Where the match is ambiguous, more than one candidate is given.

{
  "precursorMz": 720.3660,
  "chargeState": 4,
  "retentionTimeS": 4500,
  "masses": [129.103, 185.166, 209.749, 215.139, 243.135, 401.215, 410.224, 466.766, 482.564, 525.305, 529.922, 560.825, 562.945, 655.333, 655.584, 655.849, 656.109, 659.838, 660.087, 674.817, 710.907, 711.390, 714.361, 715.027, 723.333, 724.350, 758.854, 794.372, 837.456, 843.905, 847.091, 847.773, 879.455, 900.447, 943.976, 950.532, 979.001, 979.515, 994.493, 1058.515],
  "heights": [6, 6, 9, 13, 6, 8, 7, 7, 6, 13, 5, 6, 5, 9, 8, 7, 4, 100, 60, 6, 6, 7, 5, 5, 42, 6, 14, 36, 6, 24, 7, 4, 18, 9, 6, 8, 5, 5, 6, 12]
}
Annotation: 674.817: y13++; 723.333: y14++; 482.564: y14+++; 758.854: y15++; 794.372: y16++; 529.922: y16+++; 843.905: y17++; 562.945: y17+++; 900.447: y18++; 943.976: y19++; 994.493: y20++; 1058.515: y22++; 847.091: y27+++; 879.455: y28+++; 659.838: y28++++; 243.135: b2; 215.139: a2; 660.087: y28++++ isotope
Assignment: ELPPAAAIGATSLVAAPHSSSSSPSKDSSR (confidence 0.90)
Chemical formula: C121H200N36O45
Precursor error: -4.1 ppm
Intensity explained: 72%
Cleavages seen: 11 of 29
Protein: GTPase-activating protein and VPS9 domain-containing protein 1 (GAPVD1, Q14C86)
Residues: 928-957
Protein's organism: Homo sapiens
Precursor neutral mass: 2877.435 Da
Residues the ladder does not order: E1-L2, P4-I8, G9-A10, H18-R30

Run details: Material from Homo sapiens was analysed. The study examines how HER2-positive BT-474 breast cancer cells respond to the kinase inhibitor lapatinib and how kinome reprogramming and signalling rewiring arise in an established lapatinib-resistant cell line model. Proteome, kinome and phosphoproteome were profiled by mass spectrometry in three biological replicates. Recorded for this sample: material: cultured breast cancer cells. The protease here was trypsin. Fragmentation was carried out by HCD.